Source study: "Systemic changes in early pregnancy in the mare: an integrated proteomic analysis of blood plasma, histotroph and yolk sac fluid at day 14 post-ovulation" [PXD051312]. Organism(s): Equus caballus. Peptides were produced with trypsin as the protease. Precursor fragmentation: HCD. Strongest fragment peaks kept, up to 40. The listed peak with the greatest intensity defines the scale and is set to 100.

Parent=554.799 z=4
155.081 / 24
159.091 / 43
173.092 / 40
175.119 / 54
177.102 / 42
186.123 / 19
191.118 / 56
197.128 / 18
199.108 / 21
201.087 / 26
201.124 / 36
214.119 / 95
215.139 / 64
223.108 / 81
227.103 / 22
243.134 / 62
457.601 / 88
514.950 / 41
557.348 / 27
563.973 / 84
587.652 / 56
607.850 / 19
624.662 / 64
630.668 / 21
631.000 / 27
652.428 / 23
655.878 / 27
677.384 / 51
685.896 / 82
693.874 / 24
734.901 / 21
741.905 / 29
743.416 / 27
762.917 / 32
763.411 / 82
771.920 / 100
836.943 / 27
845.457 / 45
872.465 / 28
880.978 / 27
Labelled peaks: internal-EA-CO 173.09; y1+ 175.12; a3+ 186.12; internal-EA 201.09; b3+ 214.12; internal-LE-CO 215.14; internal-LE 243.13; y12+++ 457.60; y14+++ 514.95; y9++ 557.35; y15+++ 563.97; y16+++ 587.65; y17+++ 630.67; y17+++ M+1 631.00; y12-NH3++ 677.38; y12++ 685.90; y13-NH3++ 734.90; y13++ 743.42; y14-H2O++ 762.92; y14-NH3++ 763.41; y14++ 771.92; y15-NH3++ 836.94; y15++ 845.46; y16-NH3++ 872.47; y16++ 880.98
Rank 1: GGVLEAFGDGAETRELLGRLR
Match confidence: fairly confident
Mods: none; Chemical formula: C95H158N30O31; Calculated monoisotopic mass: 2215.1709 Da; Backbone bonds with an ion: 9 of 20; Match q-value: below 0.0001; Protein: Tubulin-specific chaperone D (TBCD, A0A9L0T322); Residues the ladder does not order: G1-V3, G10-E12, T13-L20